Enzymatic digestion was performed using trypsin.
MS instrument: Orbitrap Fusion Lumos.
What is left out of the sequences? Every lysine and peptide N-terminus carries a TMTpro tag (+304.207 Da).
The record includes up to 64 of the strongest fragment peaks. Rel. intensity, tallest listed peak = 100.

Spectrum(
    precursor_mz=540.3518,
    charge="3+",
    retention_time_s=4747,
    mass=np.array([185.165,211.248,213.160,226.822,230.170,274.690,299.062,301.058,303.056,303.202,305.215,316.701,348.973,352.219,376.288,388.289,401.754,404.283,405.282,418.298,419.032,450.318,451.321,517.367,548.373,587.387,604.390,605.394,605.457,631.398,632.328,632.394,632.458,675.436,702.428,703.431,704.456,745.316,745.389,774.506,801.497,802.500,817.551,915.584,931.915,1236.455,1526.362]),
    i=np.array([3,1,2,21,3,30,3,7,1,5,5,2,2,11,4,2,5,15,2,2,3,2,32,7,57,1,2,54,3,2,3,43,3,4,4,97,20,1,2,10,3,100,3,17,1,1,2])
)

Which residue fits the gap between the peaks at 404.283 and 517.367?
The observed gap, 113.084, agrees with the residue mass of leucine or isoleucine (L/I), 113.084.

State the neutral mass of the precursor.
1618.034 Da, obtained as 3 × (m/z − 1.00728).

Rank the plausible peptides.
VIDAVIVGPK
Certainty: 99%
Not ruled out: none close

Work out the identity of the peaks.
internal VI-CO	185.165
internal VI	213.160
y2++	274.690
y3++	303.202
cleaved tag	305.215
a1	376.288
b1	404.283
y1	451.321
b2	517.367
y2	548.373
y3-H2O	587.387
y3	605.394
b3	632.394
a4	675.436
b4	703.431
a5	774.506
b5	802.500
y5	817.551
b6	915.584

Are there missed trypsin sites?
No.

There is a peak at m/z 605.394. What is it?
That peak, m/z 605.394, is y3: the last 3 residues (GPK), charge 1+.